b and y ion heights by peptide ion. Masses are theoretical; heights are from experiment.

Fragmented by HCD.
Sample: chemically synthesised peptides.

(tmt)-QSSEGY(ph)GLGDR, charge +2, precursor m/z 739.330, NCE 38
```text
1303.541  33 "b10"
1188.514  5 "b9"
1131.492  9 "b8"
1120.431  27 "y10"
1033.399  12 "y9"
1018.408  23 "b7"
961.387  15 "b6"
817.324  22 "y7"
718.357  19 "b5"
661.335  33 "b4"
532.293  15 "b3"
517.273  9 "y5"
460.251  5 "y4"
445.261  22 "b2"
358.229  52 "b1"
347.167  15 "y3"
290.146  8 "y2"
175.119  100 "y1"
```

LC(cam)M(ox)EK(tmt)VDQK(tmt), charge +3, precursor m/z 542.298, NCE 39
```text
756.402  16 "y8 2+"
718.430  41 "y4"
676.386  46 "y7 2+"
619.361  100 "y3"
602.869  62 "y6 2+"
538.347  61 "y5 2+"
504.334  92 "y2"
454.233  20 "b5 2+"
376.276  63 "y1"
274.122  48 "b2"
```

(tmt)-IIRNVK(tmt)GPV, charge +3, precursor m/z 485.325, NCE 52
```text
825.551  10 "b5"
726.482  4 "b4"
629.418  12 "y4"
612.439  4 "b3"
456.338  42 "b2"
413.279  2 "b5 2+"
363.745  8 "b4 2+"
343.254  100 "b1"
306.723  16 "b3 2+"
272.160  8 "y3"
215.139  61 "y2"
```

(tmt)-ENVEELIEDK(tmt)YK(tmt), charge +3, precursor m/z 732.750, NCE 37
```text
1300.647  36 "b9"
1253.751  11 "y6"
1185.620  9 "b8"
1140.667  17 "y5"
1056.578  14 "b7"
943.493  36 "b6"
919.519  23 "y11 2+"
910.988  14 "b11 2+"
896.597  8 "y3"
862.498  12 "y10 2+"
830.409  27 "b5"
812.964  17 "y9 2+"
748.442  19 "y8 2+"
701.367  28 "b4"
683.921  12 "y7 2+"
627.379  11 "y6 2+"
572.324  22 "b3"
570.837  16 "y5 2+"
539.339  23 "y2"
506.316  36 "y4 2+"
473.256  25 "b2"
448.802  100 "y3 2+"
376.276  62 "y1"
359.213  27 "b1"
```

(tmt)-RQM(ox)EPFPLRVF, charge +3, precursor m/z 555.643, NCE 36
```text
1004.556  8 "y8"
875.514  98 "y7"
778.461  17 "y6"
661.365  3 "b3"
631.393  100 "y5"
622.837  7 "b8 2+"
566.295  4 "b7 2+"
517.768  29 "b6 2+"
444.234  7 "b5 2+"
438.261  3 "y7 2+"
421.256  4 "y3"
395.708  11 "b4 2+"
386.271  7 "b1"
316.200  8 "y5 2+"
265.155  5 "y2"
257.669  6 "b2 2+"
193.639  4 "b1 2+"
166.086  10 "y1"
```

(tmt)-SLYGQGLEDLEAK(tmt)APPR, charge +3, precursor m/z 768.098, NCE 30
```text
1524.858  2 "y12"
1434.731  6 "b11"
1354.753  4 "y10"
1305.689  2 "b10"
1225.710  4 "y9"
1192.605  44 "b9"
1110.683  6 "y8"
1077.578  9 "b8"
1064.588  11 "b16 2+"
1016.062  4 "b15 2+"
997.599  7 "y7"
993.547  15 "y16 2+"
967.535  44 "b14 2+"
948.535  7 "b7"
937.004  22 "y15 2+"
932.017  24 "b13 2+"
868.557  7 "y6"
855.473  19 "y14 2+"
835.451  13 "b6"
826.962  4 "y13 2+"
797.519  4 "y5"
778.430  13 "b5"
762.933  9 "y12 2+"
734.422  4 "y11 2+"
677.880  4 "y10 2+"
650.371  7 "b4"
613.359  17 "y9 2+"
593.350  15 "b3"
555.845  100 "y8 2+"
499.303  4 "y7 2+"
440.262  11 "y4"
434.782  28 "y6 2+"
430.286  13 "b2"
399.263  2 "y5 2+"
369.224  28 "y3"
317.202  11 "b1"
272.172  4 "y2"
175.119  7 "y1"
```

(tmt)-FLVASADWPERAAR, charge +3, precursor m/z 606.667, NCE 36
```text
1229.602  1 "y11"
933.524  39 "b7"
885.469  5 "y7"
818.497  2 "b6"
786.922  2 "b12 2+"
751.404  1 "b11 2+"
747.460  6 "b5"
721.381  5 "y13 2+"
699.390  4 "y6"
664.839  3 "y12 2+"
660.428  9 "b4"
615.305  1 "y11 2+"
589.391  13 "b3"
579.786  1 "y10 2+"
490.323  12 "b2"
473.294  1 "y4"
443.238  100 "y7 2+"
377.239  7 "b1"
350.198  6 "y6 2+"
317.193  3 "y3"
246.156  1 "y2"
237.151  5 "y4 2+"
175.119  13 "y1"
```

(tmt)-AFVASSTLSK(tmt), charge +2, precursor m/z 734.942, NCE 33
```text
1168.677  26 "y9"
1093.609  8 "b9"
1021.609  35 "y8"
1006.577  13 "b8"
922.541  75 "y7"
893.493  16 "b7"
851.504  54 "y6"
792.445  17 "b6"
764.472  33 "y5"
705.413  26 "b5"
677.440  25 "y4"
618.381  53 "b4"
576.392  24 "y3"
547.344  80 "b3"
463.308  52 "y2"
448.276  100 "b2"
376.276  42 "y1"
301.207  86 "b1"
```